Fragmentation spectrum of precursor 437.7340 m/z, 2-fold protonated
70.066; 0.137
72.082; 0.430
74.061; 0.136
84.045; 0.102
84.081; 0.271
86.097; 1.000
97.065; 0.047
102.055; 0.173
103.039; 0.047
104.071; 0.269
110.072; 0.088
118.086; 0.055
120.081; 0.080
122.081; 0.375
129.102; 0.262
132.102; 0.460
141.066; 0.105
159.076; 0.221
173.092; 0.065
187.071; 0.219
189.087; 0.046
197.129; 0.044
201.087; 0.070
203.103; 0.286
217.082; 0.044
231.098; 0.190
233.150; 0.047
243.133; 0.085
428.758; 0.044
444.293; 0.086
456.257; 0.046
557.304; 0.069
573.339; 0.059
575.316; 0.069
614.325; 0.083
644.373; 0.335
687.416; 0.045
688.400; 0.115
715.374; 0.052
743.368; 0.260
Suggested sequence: TEAEVRGL
Estimated probability: 0.98
Molecular formula: C36H63N11O14
Calculated monoisotopic mass: 873.4556 Da
Mass error: -2.5 ppm
Intensity explained: 57%
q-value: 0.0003
Protein match: Serine/threonine-protein phosphatase PP1-beta catalytic subunit (PPP1CB, P62140)
Residues: 30-37
Organism: Homo sapiens
Observed mass: 873.453 Da
Stretches of unproven order: T1-E2, V5-G7
Fragment annotation: [(72.08, "immonium V"), (74.06, "a1"), (84.05, "immonium E-H2O"), (86.10, "immonium L/I"), (102.06, "immonium E"), (132.10, "y1"), (173.09, "int. EA-CO"), (201.09, "int. EA"), (203.10, "a2"), (231.10, "b2"), (444.29, "y4"), (456.26, "int. AEVR"), (573.34, "y5"), (644.37, "y6"), (715.37, "a7"), (743.37, "b7")]

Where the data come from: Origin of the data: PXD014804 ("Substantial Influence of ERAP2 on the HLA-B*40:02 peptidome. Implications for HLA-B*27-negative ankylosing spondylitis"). The sample material stems from Homo sapiens. Experimental condition: strain: HMy2.C1R transfected with HLA-B*40:02; material: B lymphoblastoid cells; extract: HLA class I-bound peptides (W6/32 immunoaffinity, acid elution). A protease was not used on the sample before the peptides were measured. The instrument in this experiment was Q Exactive; ions were fragmented by HCD.